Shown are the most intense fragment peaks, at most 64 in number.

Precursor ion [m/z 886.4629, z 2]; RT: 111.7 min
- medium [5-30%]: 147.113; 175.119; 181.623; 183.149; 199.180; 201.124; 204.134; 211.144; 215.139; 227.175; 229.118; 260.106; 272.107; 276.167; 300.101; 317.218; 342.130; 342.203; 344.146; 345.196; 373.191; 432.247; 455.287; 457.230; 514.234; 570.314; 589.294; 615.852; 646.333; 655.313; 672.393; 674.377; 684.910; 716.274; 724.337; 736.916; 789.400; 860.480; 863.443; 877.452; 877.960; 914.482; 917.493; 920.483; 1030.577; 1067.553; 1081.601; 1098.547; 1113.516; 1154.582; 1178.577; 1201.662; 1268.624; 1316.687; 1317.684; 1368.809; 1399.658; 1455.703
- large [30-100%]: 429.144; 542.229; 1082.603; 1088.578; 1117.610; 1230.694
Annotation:
147.11,y1 +K
204.13,y2 +G
317.22,y3 +L
432.25,y4 +D
674.38,y6 +LE
789.40,y7 +D
917.49,y8 +K
1030.58,y9 +L
1117.61,y10 +S
1230.69,y11 +I
615.85,y11^2
672.39,y12^2 +I
736.92,y13^2 +E
300.10,b3 +C(+39.99)GV
429.14,b4 +E
542.23,b5 +I
655.31,b6 +I
1098.55,b10
1455.70,b13 +LED
724.34,b7-18
272.11,a3
514.23,a5
877.45,prec-18^2
199.18,int II-28
201.12,int IS
227.18,int II
229.12,int VE
342.20,int VEI
455.29,int VEII
877.96,prec-18^2 isotope
Best hit: C(+39.99)GVEIISLKDLEDLGK
P(correct): 70%
Precursor neutral mass: 1770.911 Da

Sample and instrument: The origin of the sample is Cricetulus griseus. Recorded for this sample: strain: CHO-K1GS (non-antibody producing); material: cell pellet; medium: CD FortiCHO with 4 mM L-glutamine; treatment: cycloheximide before harvest; dose: 100 µg/ml for 5 min; time: 96 h (exponential phase). Protein cleavage by trypsin. The measurements used Orbitrap Eclipse as the mass spectrometer and HCD for fragmentation.